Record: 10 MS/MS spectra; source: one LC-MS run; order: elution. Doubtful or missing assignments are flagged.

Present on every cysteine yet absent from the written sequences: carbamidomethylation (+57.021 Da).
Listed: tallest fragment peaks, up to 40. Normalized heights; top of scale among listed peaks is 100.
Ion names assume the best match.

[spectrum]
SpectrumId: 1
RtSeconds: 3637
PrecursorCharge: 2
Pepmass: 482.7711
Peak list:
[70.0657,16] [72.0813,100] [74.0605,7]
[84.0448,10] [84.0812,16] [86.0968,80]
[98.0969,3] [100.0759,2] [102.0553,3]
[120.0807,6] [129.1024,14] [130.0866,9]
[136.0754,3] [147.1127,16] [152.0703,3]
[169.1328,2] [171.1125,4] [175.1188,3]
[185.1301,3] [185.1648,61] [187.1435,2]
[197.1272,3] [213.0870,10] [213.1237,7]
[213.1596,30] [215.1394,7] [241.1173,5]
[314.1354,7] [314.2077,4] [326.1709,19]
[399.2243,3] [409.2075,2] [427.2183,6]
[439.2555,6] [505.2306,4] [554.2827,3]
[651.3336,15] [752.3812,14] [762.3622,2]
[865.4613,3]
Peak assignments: no ion series assigned
Top candidate: unknown

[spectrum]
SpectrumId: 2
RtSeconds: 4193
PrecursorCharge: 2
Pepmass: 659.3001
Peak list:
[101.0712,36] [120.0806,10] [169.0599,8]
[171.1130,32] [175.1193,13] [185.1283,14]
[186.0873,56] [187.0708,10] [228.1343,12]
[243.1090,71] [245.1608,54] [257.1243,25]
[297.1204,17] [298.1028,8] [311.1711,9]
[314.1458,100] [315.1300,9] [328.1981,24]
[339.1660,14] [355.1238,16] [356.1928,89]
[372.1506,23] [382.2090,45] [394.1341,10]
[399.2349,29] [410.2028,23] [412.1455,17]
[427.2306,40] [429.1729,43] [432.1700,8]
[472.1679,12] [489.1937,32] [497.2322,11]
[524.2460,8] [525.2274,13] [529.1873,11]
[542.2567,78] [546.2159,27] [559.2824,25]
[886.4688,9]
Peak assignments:
- 175.1193: y1
Top candidate: VPGEEEEDKER via the M+1 peak
Posterior probability: 0.35
Alternatives: DAQGEWGQRDR (prob. 0.15)
Different peptides fit this precursor.

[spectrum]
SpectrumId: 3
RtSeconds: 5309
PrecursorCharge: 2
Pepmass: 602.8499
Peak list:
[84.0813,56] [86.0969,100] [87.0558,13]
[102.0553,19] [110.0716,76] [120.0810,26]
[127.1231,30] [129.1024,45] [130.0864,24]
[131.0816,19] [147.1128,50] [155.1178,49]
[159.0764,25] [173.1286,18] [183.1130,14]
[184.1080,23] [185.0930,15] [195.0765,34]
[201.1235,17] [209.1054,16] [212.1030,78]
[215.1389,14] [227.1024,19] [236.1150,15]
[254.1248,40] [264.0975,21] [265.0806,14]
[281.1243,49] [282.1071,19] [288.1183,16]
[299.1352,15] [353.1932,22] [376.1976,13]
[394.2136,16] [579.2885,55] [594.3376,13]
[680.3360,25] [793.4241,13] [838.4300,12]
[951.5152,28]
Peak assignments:
- 147.1128: y1
- 838.4300: y8
- 951.5152: y9
- 155.1178: b1
- 129.1024: y1-H2O
- 130.0864: y1-NH3
- 127.1231: a1
- 594.3376: parent-NH3 2+
- 84.0813: imm. K-NH3
- 86.0969: imm. L/I
- 102.0553: imm. E
- 120.0810: imm. F
Top candidate: [Delta:H(2)C(2)]-KVLTSFGEAVK
Posterior probability: 0.30

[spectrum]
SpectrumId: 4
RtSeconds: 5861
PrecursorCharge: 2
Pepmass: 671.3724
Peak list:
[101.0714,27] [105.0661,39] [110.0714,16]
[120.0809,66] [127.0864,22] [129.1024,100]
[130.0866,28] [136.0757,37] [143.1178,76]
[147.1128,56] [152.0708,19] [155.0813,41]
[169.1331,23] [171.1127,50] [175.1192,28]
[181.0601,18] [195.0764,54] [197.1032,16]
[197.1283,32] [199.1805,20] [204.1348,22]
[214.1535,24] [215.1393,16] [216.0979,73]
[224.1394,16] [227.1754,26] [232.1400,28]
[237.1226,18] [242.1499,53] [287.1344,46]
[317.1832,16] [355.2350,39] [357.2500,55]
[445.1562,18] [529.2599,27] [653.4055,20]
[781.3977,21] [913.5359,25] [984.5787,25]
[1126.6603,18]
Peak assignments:
- 147.1128: y1
- 357.2500: y3
- 913.5359: y9
- 984.5787: y10
- 216.0979: b2
- 287.1344: b3
- 129.1024: y1-H2O
- 130.0866: y1-NH3
- 242.1499: GAL internal
- 101.0714: imm. Q
Top candidate: SQAAAGALSDIPLK
Posterior probability: 0.90

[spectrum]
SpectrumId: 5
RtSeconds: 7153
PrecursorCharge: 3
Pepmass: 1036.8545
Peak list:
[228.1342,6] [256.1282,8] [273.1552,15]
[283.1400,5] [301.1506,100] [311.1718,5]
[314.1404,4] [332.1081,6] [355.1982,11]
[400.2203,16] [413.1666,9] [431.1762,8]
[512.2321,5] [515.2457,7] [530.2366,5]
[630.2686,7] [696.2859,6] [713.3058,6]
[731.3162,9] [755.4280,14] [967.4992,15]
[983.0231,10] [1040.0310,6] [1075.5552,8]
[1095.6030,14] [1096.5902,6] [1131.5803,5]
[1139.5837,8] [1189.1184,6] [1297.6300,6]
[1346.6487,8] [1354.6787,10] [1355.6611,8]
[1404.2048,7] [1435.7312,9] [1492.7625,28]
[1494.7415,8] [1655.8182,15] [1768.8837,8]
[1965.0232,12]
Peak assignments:
- 755.4280: y6
- 967.4992: y8
- 1095.6030: y9
- 1435.7312: y12
- 1492.7625: y13
- 1655.8182: y14
- 1768.8837: y15
- 1965.0232: y17
- 983.0231: y17 2+
- 1040.0310: y18 2+
- 1075.5552: y19 2+
- 1139.5837: y20 2+
- 1189.1184: y21 2+
- 1354.6787: y24 2+
- 1404.2048: y25 2+
- 301.1506: b3
- 400.2203: b4
- 515.2457: b5
- 630.2686: b6
- 731.3162: b7
- 283.1400: b3-H2O
- 713.3058: b7-H2O
- 273.1552: a3
- 228.1342: VQ internal
- 311.1718: NPV internal
- 332.1081: DDT internal
- 431.1762: VDDT internal
Top candidate: SNVVDDTVQANPVLYGPQDKPDHCVVIK via the M+1 peak
Posterior probability: 0.99

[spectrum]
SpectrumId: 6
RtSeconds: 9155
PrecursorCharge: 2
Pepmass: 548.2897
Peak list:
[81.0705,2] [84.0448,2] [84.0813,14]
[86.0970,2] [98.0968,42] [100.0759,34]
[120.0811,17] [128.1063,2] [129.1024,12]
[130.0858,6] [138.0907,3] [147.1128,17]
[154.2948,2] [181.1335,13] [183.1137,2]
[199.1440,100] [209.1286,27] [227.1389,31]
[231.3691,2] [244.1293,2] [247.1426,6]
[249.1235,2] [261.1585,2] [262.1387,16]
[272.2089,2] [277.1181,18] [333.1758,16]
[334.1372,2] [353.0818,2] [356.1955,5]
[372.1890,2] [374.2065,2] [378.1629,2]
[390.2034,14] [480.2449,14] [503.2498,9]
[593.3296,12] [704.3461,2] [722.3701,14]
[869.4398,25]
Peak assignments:
- 147.1128: y1
- 262.1387: y2
- 333.1758: y3
- 480.2449: y4
- 593.3296: y5
- 722.3701: y6
- 869.4398: y7
- 227.1389: b2
- 374.2065: b3
- 503.2498: b4
- 129.1024: y1-H2O
- 130.0858: y1-NH3
- 244.1293: y2-H2O
- 209.1286: b2-H2O
- 356.1955: b3-H2O
- 98.0968: a1
- 199.1440: a2
- 249.1235: TF internal
- 261.1585: LF internal
- 277.1181: FE internal
- 334.1372: FAD internal
- 372.1890: FEL-H2O internal
- 378.1629: TFE internal
- 390.2034: FEL internal
- 84.0448: imm. E-H2O
- 84.0813: imm. K-NH3
- 86.0970: imm. L/I
- 120.0811: imm. F
Top candidate: [Delta:H(2)C(2)]-VTFELFADK
Posterior probability: 0.85

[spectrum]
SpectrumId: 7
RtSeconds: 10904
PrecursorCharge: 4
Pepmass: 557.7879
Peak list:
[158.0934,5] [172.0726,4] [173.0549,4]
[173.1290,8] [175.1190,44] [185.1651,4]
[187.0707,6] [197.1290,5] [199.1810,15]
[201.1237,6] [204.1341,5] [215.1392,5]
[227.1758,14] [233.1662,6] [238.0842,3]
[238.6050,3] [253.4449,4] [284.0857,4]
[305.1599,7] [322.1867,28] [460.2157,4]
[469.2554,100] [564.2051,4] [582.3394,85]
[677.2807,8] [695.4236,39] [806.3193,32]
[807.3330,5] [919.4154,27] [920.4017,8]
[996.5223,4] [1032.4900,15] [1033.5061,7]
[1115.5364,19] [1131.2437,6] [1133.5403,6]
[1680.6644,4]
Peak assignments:
- 175.1190: y1
- 322.1867: y2
- 469.2554: y3
- 582.3394: y4
- 695.4236: y5
- 996.5223: y8
- 564.2051: b4
- 677.2807: b5
- 806.3193: b6
- 919.4154: b7
- 1032.4900: b8
- 1133.5403: b9
- 158.0934: y1-NH3
- 305.1599: y2-NH3
- 1115.5364: b9-H2O
- 173.0549: N[Deamidated]G internal
- 173.1290: TV-CO internal
- 187.0707: GE internal
- 197.1290: LT-H2O internal
- 199.1810: IL-CO internal
- 201.1237: TV internal
- 215.1392: LT internal
- 227.1758: IL internal
Top candidate: CHEHIEILTVN[Deamidated]GELLFFR
Posterior probability: 0.60
Alternatives: CHEHIEILTVNGELLFFR via the M+1 peak (prob. 0.30)
Deamidation and a 13C precursor both add about 1 Da.

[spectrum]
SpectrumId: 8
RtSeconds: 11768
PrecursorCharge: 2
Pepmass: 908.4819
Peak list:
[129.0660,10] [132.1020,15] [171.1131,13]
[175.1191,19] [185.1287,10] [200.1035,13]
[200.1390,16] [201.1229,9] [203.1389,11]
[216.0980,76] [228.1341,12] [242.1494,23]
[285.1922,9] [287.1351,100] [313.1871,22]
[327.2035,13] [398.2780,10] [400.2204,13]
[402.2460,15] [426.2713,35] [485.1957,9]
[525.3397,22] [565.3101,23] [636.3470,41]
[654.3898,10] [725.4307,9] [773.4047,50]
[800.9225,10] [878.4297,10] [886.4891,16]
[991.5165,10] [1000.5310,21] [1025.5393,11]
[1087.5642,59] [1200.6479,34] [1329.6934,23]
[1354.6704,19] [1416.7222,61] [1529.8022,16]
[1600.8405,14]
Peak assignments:
- 175.1191: y1
- 402.2460: y3
- 565.3101: y4
- 636.3470: y5
- 773.4047: y6
- 886.4891: y7
- 1000.5310: y8
- 1087.5642: y9
- 1200.6479: y10
- 1329.6934: y11
- 1416.7222: y12
- 1529.8022: y13
- 1600.8405: y14
- 800.9225: y14 2+
- 216.0980: b2
- 287.1351: b3
- 400.2204: b4
- 185.1287: AL internal
- 200.1035: QA internal
- 200.1390: NL-CO internal
- 201.1229: LS internal
- 228.1341: NL internal
- 313.1871: QAL internal
Top candidate: SQALSELSNLHAYNLR
Posterior probability: 0.90

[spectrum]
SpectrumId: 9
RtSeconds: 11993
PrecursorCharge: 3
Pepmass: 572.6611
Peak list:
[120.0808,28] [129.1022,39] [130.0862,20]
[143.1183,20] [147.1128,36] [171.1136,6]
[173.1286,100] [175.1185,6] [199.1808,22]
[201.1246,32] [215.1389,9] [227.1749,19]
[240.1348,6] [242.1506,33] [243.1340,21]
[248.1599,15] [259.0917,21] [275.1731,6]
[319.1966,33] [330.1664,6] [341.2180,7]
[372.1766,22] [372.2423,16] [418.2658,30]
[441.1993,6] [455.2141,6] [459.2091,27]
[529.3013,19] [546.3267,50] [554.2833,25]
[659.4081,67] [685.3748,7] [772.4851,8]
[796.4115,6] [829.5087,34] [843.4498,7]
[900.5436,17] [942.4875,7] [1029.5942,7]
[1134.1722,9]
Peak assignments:
- 147.1128: y1
- 248.1599: y2
- 319.1966: y3
- 418.2658: y4
- 546.3267: y5
- 659.4081: y6
- 772.4851: y7
- 829.5087: y8
- 900.5436: y9
- 1029.5942: y10
- 201.1246: b2
- 330.1664: b3
- 459.2091: b4
- 685.3748: b6
- 942.4875: b9
- 129.1022: y1-H2O
- 130.0862: y1-NH3
- 529.3013: y5-NH3
- 441.1993: b4-H2O
- 554.2833: b5-H2O
- 796.4115: b7-H2O
- 173.1286: a2
- 143.1183: GL-CO internal
- 171.1136: GL internal
- 199.1808: LL-CO internal
- 215.1389: EL-CO internal
- 227.1749: LL internal
- 242.1506: IQ internal
- 243.1340: EL internal
- 259.0917: EE internal
- 341.2180: IQV internal
- 372.1766: EEL internal
Top candidate: TVEELLEAGLIQVATK via the M+2 peak
Posterior probability: 0.99

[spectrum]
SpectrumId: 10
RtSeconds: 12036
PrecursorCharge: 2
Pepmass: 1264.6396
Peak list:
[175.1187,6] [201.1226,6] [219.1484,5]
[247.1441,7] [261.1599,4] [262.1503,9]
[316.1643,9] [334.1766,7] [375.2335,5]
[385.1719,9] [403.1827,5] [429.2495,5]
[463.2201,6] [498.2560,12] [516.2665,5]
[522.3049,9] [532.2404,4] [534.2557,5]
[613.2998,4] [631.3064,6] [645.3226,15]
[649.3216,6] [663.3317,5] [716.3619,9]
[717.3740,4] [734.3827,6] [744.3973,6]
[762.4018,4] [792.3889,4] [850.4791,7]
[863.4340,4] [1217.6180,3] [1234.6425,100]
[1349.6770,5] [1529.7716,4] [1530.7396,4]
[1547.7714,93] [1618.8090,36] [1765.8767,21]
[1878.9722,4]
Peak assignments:
- 175.1187: y1
- 262.1503: y2
- 375.2335: y3
- 522.3049: y4
- 850.4791: y7
- 1234.6425: y11
- 1349.6770: y12
- 1547.7714: y14
- 1618.8090: y15
- 1765.8767: y16
- 1878.9722: y17
- 247.1441: b2
- 334.1766: b3
- 649.3216: b6
- 762.4018: b7
- 1217.6180: y11-NH3
- 1529.7716: y14-H2O
- 316.1643: b3-H2O
- 429.2495: b4-H2O
- 631.3064: b6-H2O
- 744.3973: b7-H2O
- 1530.7396: b15-H2O
- 219.1484: a2
- 201.1226: SI internal
- 261.1599: LF internal
- 385.1719: APTD internal
- 403.1827: SISD internal
- 463.2201: SDLF internal
Top candidate: FVSISDLFAPTDPGTESQIFISR via the M+1 peak
Posterior probability: 0.99

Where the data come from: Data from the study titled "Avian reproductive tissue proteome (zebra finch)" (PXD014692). The sample material stems from Taeniopygia guttata. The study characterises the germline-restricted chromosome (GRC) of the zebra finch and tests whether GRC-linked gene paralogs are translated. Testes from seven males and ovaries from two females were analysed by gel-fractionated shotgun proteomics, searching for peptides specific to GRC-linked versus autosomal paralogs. Gonads dounced in RIPA buffer, 150 µg protein run on NuPAGE gel, 4 molecular-weight fractions per sample, in-gel trypsin digestion, StageTip desalting; EASY-nLC 1200 C18 215-min gradient, Q Exactive HF Top20 DDA, MaxQuant LFQ. Recorded for this sample: run type: fraction series; extract: RIPA buffer protein extract, SDS-PAGE in-gel tryptic digest. The enzyme used for digestion was trypsin. Note that fragmentation was by HCD.